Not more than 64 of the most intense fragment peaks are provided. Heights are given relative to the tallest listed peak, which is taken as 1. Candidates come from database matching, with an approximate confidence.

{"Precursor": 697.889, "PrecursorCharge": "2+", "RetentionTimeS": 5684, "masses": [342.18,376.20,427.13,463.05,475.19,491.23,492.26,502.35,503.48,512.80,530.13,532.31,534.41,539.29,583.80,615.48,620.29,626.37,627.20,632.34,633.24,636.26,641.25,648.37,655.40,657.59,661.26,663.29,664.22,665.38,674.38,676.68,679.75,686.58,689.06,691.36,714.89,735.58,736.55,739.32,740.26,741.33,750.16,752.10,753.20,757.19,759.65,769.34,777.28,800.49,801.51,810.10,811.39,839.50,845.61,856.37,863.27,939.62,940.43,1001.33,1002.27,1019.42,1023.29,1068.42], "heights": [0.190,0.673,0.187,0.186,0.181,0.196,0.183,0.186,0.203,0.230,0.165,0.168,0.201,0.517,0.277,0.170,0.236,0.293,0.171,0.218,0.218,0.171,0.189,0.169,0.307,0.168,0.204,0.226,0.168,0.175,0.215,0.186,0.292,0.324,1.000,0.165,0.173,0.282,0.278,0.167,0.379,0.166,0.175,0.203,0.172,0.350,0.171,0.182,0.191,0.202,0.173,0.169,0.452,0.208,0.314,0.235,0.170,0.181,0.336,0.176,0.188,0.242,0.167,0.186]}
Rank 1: LDLLEANSYK(+229.16)
Confidence: confident
Share of listed intensity explained: 36%; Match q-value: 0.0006; Protein: Nostrin (NOSTRIN, Q8IVI9); Organism: Homo sapiens; Stretches of unproven order: none
Labelled peaks:
342.18 → b(3)
376.20 → y(1)
539.29 → y(2)
583.80 → y(8) 2+
626.37 → y(3)
641.25 → y(9) 2+
655.40 → b(6)
689.06 → parent-H2O 2+
740.26 → y(4)
741.33 → y(4) 13C
769.34 → b(7)
811.39 → y(5)
856.37 → b(8)
940.43 → y(6)
1019.42 → b(9)

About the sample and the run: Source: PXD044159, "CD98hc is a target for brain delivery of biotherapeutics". Sample source (organism): Homo sapiens. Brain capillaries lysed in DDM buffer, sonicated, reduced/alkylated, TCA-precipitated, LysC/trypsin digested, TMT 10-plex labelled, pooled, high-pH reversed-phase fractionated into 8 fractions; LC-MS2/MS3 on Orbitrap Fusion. The enzyme used for digestion was trypsin. The instrument was Orbitrap Fusion, and the fragmentation method was CID. Expect fragment mass errors of up to 0.5 m/z.